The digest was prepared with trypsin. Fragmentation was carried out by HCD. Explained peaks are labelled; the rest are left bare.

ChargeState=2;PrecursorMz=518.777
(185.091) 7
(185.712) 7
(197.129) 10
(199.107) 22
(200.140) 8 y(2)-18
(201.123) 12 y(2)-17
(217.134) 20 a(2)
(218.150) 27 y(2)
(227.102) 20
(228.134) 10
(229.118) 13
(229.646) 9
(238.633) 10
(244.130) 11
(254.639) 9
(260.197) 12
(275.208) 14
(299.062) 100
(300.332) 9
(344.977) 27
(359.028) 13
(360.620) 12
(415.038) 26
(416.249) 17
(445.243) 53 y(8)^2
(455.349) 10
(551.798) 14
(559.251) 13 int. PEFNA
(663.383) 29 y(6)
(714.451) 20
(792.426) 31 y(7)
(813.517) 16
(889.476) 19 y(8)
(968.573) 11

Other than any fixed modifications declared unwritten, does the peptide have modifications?
None.

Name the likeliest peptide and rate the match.
FPEFNAIAK
ID confidence: 0.99

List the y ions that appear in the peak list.
y2, y6, y7 and y8.

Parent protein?
D-alanyl-D-alanine carboxypeptidase (dacA, Q8KCZ2), residues 195 to 203.

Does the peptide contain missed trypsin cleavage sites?
No, none.

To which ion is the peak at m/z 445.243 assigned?
m/z 445.243 is assigned as y(8)^2, that is, the last 8 residues (PEFNAIAK), charge 2+.